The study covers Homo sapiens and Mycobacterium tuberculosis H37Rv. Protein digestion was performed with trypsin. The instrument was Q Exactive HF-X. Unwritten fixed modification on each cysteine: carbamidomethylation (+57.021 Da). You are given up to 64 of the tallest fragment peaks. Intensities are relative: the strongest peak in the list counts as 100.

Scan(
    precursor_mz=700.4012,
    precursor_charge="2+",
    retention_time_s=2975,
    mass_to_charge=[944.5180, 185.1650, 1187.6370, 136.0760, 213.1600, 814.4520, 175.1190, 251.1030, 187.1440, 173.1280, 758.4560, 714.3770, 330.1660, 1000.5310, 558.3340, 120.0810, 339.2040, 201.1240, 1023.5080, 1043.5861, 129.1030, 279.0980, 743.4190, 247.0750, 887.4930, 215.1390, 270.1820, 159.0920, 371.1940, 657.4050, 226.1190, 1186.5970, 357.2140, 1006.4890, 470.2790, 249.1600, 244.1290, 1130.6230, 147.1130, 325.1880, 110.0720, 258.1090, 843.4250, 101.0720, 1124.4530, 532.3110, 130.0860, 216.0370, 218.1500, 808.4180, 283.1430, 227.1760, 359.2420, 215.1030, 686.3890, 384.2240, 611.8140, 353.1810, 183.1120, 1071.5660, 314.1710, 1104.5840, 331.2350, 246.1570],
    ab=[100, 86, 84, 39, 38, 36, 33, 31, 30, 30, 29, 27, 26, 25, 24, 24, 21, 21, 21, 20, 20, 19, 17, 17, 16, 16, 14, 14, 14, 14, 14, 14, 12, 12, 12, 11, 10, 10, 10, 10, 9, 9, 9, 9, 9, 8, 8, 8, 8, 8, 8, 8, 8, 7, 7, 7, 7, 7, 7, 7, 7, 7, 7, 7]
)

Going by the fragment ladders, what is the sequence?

Precursor m/z = 700.4012, charge = 2+, neutral mass = 1398.788 Da.

y ladder, read from the C-terminal end, beginning with water plus a proton (19.018):
y1 175.1190: +156.1012 = R
y2 246.1570: +71.0380 = A
y3 359.2420: +113.0850 = L/I
y5 558.3340: +199.0920 = perhaps A + Q (order unknown)
y6 657.4050: +99.0710 = V
y7 758.4560: +101.0510 = T
y8 887.4930: +129.0370 = E
y9 944.5180: +57.0250 = G
y10 1043.5861: +99.0681 = V
y11 1130.6230: +87.0369 = S
y12 1187.6370: +57.0140 = G
Final y -> MH+: 212.16 = perhaps L/I + V (order unknown)

b series read N-terminus first; origin at a proton (1.007):
b2 213.1600: +212.1527 = perhaps L/I + V (order unknown)
b3 270.1820: +57.0220 = G
b4 357.2140: +87.0320 = S

Together the steps give [212.1527]GSVGETV[199.0920]LAR, with each open stretch written as its mass. I and L are not distinguished.

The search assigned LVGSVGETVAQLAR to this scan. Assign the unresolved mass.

The gap of 212.1527 is LV, calculated 212.152.
The gap of 199.0920 is AQ, calculated 199.096.
Peptide mass: 1398.783 Da (calculated).

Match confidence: near certain, 99%
Explained peaks:
immonium Q 101.0720
int. TV-CO 173.1280
y(1) 175.1190
int. TV-H2O 183.1120
a(2) 185.1650
int. TV 201.1240
b(2) 213.1600
int. VGS-H2O 226.1190
int. VGS 244.1290
y(2) 246.1570
b(3) 270.1820
int. ETV 330.1660
b(4)-H2O 339.2040
b(4) 357.2140
y(3) 359.2420
int. AQLA 384.2240
y(4)-NH3 470.2790
y(5) 558.3340
y(6) 657.4050
y(7) 758.4560
y(8) 887.4930
y(9) 944.5180
y(10) 1043.5861
y(11) 1130.6230
y(12) 1187.6370